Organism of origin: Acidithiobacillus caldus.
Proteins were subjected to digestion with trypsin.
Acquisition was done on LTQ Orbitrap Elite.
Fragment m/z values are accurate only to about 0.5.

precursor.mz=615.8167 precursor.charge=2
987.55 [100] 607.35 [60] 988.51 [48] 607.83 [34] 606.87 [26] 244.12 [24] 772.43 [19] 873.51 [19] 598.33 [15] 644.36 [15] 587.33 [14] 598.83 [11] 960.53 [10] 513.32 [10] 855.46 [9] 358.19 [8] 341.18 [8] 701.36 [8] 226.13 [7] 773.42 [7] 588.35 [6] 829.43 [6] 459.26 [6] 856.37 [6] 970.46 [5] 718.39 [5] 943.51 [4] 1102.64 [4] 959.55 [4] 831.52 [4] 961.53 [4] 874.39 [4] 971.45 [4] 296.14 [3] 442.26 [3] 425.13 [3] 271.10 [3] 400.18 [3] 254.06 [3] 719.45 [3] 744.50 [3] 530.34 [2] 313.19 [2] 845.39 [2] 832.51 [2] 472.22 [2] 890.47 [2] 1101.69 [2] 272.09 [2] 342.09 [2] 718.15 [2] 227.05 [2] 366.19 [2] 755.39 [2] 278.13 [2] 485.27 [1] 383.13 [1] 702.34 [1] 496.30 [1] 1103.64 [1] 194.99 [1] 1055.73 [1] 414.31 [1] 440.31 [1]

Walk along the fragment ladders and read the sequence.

For the precursor at m/z 615.8167 in charge state 2+, the neutral mass is 1229.619 Da.

From a start of water plus a proton (19.018), the y ions read from the C-terminal end:
y2 244.12: +225.10 = a gap that fits K/Q + P (order open)
y3 358.19: +114.07 = N
y4 459.26: +101.07 = T
y5 530.34: +71.08 = A
y6 587.33: +56.99 = G
y7 718.39: +131.06 = M
y8 831.52: +113.13 = L/I
y9 960.53: +129.01 = E
From the last y ion to the whole peptide (MH+): 270.10 = a gap that fits N + R (order open)

b series, read from the N-terminus, starting from a proton (1.007):
b2 271.10: +270.09 = a gap that fits N + R (order open)
b3 400.18: +129.08 = E
b4 513.32: +113.14 = L/I
b5 644.36: +131.04 = M
b 772.43: +128.07 = a gap that fits K/Q, or A + G (order open)
b 873.51: +101.08 = T
b 987.55: +114.04 = N
MH+ minus water minus the last b ion: 225.07 = a gap that fits K/Q + P (order open)

Putting the steps together: [gap 270.09]ELMGATN[gap 225.10]. This is not a full sequence. Leu and Ile weigh the same, so both are written L.

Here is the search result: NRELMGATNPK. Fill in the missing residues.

270.09 Da is NR, whose residues add up to 270.144.
225.10 Da is PK, whose residues add up to 225.148.
Its calculated mass is 1229.619 Da, and the precursor gives 1229.619.

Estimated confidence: 0.99
Fragment annotation:
244.12: y(2)
358.19: y(3)
459.26: y(4)
530.34: y(5)
587.33: y(6)
718.39: y(7)
831.52: y(8)
960.53: y(9)
271.10: b(2)
400.18: b(3)
513.32: b(4)
644.36: b(5)
772.43: b(7)
873.51: b(8)
987.55: b(9)
226.13: y(2)-H2O
341.18: y(3)-NH3
442.26: y(4)-NH3
943.51: y(9)-NH3
254.06: b(2)-NH3
496.30: b(4)-NH3
755.39: b(7)-NH3
855.46: b(8)-H2O
970.46: b(9)-NH3
744.50: a(7)
959.55: a(9)
606.87: parent-H2O^2+
588.35: y(6) isotope
773.42: b(7) isotope
832.51: y(8) isotope
874.39: b(8) isotope
961.53: y(9) isotope
971.45: b(9)-NH3 isotope
988.51: b(9) isotope